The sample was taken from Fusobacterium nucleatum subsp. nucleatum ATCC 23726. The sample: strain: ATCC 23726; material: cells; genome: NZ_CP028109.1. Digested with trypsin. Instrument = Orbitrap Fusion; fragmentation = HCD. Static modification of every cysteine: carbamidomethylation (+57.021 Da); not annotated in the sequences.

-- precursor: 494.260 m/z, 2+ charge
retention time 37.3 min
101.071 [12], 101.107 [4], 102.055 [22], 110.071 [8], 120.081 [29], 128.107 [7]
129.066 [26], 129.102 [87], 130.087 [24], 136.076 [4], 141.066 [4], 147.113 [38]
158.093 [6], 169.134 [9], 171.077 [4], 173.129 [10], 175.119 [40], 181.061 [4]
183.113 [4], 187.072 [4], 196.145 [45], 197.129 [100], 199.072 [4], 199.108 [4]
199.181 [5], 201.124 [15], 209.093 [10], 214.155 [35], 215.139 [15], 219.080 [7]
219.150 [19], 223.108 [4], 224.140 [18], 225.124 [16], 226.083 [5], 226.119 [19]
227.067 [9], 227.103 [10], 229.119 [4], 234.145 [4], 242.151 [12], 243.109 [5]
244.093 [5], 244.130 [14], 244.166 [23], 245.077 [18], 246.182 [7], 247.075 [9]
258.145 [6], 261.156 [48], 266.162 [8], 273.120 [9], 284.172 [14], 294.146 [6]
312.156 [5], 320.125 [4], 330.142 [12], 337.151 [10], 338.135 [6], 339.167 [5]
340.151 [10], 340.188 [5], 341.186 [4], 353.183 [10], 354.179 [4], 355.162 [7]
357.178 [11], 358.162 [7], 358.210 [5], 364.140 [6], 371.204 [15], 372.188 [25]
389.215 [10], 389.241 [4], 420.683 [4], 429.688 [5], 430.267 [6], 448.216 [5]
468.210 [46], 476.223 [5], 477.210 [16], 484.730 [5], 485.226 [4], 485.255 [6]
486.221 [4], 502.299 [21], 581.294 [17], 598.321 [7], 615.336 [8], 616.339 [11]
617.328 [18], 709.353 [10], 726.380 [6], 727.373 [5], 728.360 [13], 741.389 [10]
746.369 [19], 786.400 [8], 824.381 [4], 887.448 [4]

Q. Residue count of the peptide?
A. Residue count: 8.

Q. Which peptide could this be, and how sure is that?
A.
1. QIEDLQNK, probability 99%

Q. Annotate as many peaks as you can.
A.
101.07,a1
101.11,immonium K
102.06,immonium E
129.10,y1-H2O
130.09,y1-NH3
147.11,y1
214.16,a2
224.14,b2-H2O
225.12,b2-NH3
242.15,b2
244.13,y2-NH3
261.16,y2
340.15,internal-IED-H2O
353.18,b3-H2O
357.18,internal-DLQ
358.16,internal-IED
371.20,y3-H2O
372.19,y3-NH3
389.22,y3
468.21,b4-H2O
485.26,prec-H2O^2
486.22,b4
502.30,y4
581.29,b5-H2O
617.33,y5
709.35,b6-H2O
728.36,y6-H2O
746.37,y6
824.38,b7-NH3
Probable second peptide in the scan: VTGEELNPK/2 at m/z 493.76, with b2 201.12, y2 244.17, b3 258.15, y3 358.21, y7 786.40, y8 887.45